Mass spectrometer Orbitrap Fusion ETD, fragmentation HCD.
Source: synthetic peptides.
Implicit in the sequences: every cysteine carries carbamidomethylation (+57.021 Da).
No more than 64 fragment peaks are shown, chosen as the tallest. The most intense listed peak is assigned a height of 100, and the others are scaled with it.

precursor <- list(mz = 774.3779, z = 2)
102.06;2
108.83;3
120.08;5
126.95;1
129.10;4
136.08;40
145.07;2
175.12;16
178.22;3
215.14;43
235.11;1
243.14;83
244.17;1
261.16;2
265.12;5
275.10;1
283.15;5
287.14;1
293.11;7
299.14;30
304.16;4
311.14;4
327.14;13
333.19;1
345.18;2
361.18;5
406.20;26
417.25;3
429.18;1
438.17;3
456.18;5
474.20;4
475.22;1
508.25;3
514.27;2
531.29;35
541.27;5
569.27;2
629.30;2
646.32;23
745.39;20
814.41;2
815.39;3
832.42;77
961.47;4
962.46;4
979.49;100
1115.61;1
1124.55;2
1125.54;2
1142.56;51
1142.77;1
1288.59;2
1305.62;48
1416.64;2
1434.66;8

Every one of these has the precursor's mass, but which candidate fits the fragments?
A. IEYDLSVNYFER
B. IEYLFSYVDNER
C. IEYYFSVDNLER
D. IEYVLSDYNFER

The answer is C.

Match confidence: 99%
Fragment matches: 175.12 y_1; 304.16 y_2; 417.25 y_3; 531.29 y_4; 646.32 y_5; 745.39 y_6; 832.42 y_7; 979.49 y_8; 1142.56 y_9; 1305.62 y_10; 1434.66 y_11; 243.14 b_2; 406.20 b_3; 569.27 b_4; 287.14 y_2-NH3; 514.27 y_4-NH3; 814.41 y_7-H2O; 815.39 y_7-NH3; 961.47 y_8-H2O; 962.46 y_8-NH3; 1124.55 y_9-H2O; 1125.54 y_9-NH3; 1288.59 y_10-NH3; 1416.64 y_11-H2O; 215.14 a_2; 541.27 a_4; 235.11 internal FS; 265.12 internal EY-CO; 275.10 internal EY-H2O; 283.15 internal YF-CO; 293.11 internal EY; 299.14 internal YY-CO; 311.14 internal YF; 327.14 internal YY; 438.17 internal EYY-H2O; 456.18 internal EYY; 474.20 internal YYF; 102.06 imm. E; 120.08 imm. F; 136.08 imm. Y